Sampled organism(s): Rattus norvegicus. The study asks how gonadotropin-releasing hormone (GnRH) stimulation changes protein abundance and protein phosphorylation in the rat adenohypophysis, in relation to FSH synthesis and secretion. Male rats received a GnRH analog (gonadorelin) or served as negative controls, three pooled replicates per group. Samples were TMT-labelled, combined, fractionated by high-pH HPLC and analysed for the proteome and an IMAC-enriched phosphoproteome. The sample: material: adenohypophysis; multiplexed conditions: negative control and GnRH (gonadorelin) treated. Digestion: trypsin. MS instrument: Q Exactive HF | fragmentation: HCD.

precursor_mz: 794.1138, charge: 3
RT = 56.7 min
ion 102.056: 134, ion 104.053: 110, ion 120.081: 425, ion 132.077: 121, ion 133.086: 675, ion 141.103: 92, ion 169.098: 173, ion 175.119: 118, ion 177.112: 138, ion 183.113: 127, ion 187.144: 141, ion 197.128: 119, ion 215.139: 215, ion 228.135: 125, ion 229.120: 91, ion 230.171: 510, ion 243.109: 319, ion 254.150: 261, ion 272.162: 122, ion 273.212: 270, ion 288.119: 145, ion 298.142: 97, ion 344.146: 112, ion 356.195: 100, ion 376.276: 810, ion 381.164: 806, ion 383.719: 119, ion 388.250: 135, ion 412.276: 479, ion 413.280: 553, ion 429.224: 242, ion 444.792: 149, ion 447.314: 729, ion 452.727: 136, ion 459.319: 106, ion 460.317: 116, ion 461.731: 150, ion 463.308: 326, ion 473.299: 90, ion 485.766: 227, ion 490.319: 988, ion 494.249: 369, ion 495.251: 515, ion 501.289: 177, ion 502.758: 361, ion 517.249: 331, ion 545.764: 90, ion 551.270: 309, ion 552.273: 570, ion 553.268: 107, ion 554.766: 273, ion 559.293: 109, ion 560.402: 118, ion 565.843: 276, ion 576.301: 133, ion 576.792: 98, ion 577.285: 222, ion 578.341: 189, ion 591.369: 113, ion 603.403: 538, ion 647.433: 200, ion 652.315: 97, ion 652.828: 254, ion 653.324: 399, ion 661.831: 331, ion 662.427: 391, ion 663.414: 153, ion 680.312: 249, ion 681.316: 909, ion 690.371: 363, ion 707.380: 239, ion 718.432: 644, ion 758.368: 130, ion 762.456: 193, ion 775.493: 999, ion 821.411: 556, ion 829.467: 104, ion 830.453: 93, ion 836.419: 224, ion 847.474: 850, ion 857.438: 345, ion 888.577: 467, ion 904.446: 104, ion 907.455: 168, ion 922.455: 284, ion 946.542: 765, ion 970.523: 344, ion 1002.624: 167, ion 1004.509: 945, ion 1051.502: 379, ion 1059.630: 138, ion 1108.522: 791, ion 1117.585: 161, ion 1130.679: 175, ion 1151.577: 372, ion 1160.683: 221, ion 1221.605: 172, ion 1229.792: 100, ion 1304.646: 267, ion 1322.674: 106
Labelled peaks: 376.276 -> y1, 463.308 -> y2, 578.341 -> y3, 707.380 -> y4, 836.419 -> y5, 907.455 -> y6, 1004.509 -> y7, 502.758 -> y7^2, 1151.577 -> y8, 576.301 -> y8^2, 591.369 -> b3, 775.493 -> b5, 888.577 -> b6, 1002.624 -> b7, 1130.679 -> b8, 494.249 -> y7-17^2, 298.142 -> int PAE, 356.195 -> int INQ, 102.056 -> Imm-E, 120.081 -> Imm-F, 230.171 -> cleaved tag
Putative peptide: [+229.1629]-TFLALINQVFPAEEDSK[+229.1629]
ID confidence: secure, 99%
Other possibilities: n/a
Precursor mass error: +4.4 ppm | Matched intensity: 25% | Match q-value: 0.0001 | From protein: Unconventional myosin-VI (Myo6, A0A8I6ACM8) | Neutral mass: 2379.320 Da